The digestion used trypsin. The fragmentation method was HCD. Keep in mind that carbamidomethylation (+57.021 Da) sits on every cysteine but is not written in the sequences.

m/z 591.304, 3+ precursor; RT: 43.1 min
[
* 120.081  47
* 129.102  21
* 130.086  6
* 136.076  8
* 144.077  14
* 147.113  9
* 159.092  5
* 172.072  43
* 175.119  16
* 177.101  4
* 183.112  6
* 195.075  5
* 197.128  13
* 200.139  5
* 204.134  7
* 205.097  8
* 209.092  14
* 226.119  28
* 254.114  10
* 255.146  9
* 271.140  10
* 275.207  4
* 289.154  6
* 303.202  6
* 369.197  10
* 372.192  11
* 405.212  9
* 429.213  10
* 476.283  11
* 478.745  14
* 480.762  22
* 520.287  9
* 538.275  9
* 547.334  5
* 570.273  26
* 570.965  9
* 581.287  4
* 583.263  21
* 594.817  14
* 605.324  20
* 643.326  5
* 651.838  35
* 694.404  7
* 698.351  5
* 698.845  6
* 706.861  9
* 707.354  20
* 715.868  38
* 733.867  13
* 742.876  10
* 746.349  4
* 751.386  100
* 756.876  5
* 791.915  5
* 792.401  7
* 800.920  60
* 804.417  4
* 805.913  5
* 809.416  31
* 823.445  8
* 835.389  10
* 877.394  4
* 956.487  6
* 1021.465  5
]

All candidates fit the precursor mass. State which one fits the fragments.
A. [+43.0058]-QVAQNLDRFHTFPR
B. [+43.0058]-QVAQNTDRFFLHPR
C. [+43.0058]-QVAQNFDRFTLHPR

A ([+43.0058]-QVAQNLDRFHTFPR).

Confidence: 0.99
Marked peaks:
m/z 175.119: y_1
m/z 520.287: y_4
m/z 804.417: y_6
m/z 480.762: y_7 2+
m/z 538.275: y_8 2+
m/z 594.817: y_9 2+
m/z 651.838: y_10 2+
m/z 715.868: y_11 2+
m/z 751.386: y_12 2+
m/z 800.920: y_13 2+
m/z 172.072: b_1
m/z 271.140: b_2
m/z 255.146: y_2-NH3
m/z 643.326: y_10-NH3 2+
m/z 706.861: y_11-H2O 2+
m/z 707.354: y_11-NH3 2+
m/z 742.876: y_12-NH3 2+
m/z 791.915: y_13-H2O 2+
m/z 792.401: y_13-NH3 2+
m/z 254.114: b_2-NH3
m/z 144.077: a_1
m/z 120.081: immonium F